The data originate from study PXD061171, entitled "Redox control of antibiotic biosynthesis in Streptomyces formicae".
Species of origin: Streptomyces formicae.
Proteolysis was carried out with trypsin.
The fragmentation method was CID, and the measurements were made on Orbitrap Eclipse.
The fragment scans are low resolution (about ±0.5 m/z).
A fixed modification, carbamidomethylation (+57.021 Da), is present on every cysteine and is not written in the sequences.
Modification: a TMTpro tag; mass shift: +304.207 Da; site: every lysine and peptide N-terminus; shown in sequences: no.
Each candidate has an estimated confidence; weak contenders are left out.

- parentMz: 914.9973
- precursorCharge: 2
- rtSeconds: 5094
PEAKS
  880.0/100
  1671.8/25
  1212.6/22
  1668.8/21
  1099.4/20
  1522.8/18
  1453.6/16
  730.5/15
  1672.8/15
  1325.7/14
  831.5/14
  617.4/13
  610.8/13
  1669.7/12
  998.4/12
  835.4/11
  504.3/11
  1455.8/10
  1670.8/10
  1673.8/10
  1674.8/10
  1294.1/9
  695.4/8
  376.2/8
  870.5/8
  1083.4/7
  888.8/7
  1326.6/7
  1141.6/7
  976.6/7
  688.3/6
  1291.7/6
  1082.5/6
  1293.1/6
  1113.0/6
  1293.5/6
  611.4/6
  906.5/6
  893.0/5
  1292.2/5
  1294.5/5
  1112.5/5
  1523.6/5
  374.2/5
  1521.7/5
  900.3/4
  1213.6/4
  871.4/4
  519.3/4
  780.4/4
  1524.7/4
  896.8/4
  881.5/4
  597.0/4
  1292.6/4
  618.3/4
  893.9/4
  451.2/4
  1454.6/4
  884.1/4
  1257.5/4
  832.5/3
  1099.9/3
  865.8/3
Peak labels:
mz,ion
374.2,y4
688.3,y7 +GQE
835.4,y8 +F
998.4,y9 +Y
1099.4,y10 +T
1212.6,y11 +L
1325.7,y12 +L
1453.6,y13 +Q
376.2,b1 +A
504.3,b2 +Q
617.4,b3 +L
730.5,b4 +L
831.5,b5 +T
1141.6,b7 +YF
1455.8,b10 +GQE
1082.5,y10-17
976.6,b6-18
618.3,b3 isotope
832.5,b5 isotope
1213.6,y11 isotope
1454.6,y13 isotope
Peptide call: AQLLTYFGQEAGAR 99%
Monoisotopic mass: 1827.9804 Da
Explained intensity: 34%
Source protein: DNA helicase RecQ (KY5_4721, A0A291QDG1)
Residues: 397-410
Neutral mass: 1827.980 Da
Stretches of unproven order: G8-E10, A11-R14